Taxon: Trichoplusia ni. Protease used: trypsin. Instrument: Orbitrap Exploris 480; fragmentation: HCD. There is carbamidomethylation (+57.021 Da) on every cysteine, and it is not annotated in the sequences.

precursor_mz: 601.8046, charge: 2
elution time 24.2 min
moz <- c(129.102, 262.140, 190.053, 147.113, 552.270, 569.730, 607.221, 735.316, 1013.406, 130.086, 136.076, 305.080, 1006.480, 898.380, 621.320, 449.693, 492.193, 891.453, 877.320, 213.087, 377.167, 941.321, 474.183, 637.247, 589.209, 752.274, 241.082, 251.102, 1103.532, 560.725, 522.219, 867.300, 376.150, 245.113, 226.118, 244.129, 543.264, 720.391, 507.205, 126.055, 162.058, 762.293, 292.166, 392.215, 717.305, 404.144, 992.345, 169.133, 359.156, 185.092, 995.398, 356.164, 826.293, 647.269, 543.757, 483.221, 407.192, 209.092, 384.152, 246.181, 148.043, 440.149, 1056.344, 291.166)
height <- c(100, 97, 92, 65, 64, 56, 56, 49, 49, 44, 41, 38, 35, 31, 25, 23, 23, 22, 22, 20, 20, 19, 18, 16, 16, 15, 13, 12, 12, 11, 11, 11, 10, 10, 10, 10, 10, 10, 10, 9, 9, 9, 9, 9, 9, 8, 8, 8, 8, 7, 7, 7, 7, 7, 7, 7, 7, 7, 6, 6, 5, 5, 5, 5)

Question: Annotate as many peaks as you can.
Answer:
y1-H2O 129.102
y1-NH3 130.086
y1 147.113
a2 169.133
y3 291.166
int. PDGN 384.152
y4 392.215
b5 483.221
y11-H2O(2+) 543.264
y11-NH3(2+) 543.757
y11(2+) 552.270
y6 621.320
y7 720.391
y9 891.453
y10 1006.480
y11 1103.532

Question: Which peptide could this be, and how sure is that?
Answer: VPDGNVTQTGSK
Assignment confidence: 99%
Could also be: none